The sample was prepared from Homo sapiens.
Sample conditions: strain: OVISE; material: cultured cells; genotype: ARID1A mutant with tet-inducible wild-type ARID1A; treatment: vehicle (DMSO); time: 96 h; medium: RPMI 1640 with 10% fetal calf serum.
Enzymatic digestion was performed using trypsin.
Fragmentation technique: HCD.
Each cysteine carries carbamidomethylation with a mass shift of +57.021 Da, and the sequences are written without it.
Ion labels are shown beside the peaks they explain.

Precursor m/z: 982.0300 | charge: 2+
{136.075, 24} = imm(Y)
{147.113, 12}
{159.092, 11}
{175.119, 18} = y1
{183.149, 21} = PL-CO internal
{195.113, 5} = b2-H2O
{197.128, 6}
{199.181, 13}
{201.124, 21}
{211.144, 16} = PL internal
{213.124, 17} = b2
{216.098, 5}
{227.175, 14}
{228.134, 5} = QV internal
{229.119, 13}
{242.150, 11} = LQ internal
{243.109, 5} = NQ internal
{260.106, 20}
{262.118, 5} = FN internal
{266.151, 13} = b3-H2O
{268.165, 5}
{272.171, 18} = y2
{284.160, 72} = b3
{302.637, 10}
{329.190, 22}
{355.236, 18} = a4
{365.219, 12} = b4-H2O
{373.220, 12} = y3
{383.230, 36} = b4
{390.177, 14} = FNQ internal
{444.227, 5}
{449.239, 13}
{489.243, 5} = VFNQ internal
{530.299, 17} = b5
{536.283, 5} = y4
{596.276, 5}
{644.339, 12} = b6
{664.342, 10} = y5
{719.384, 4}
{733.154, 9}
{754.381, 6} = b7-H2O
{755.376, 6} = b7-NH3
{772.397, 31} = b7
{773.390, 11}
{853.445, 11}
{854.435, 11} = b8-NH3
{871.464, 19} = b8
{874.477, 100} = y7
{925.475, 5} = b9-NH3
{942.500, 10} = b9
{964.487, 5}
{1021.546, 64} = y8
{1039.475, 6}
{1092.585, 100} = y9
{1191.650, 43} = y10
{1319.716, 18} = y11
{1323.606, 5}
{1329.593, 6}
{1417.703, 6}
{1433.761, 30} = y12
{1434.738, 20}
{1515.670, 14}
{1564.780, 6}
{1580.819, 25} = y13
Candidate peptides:
1. (ac)-LGAVFNQVAFPLQYTPR 0.99
Mods: acetylation on the N-terminus; Molecular formula: C93H139N23O24; Theoretical neutral mass: 1962.0363 Da; Matched intensity: 75%; From protein: Splicing factor 3B subunit 3 (SF3B3, Q15393); Protein's organism: Homo sapiens; Measured neutral mass: 1962.045 Da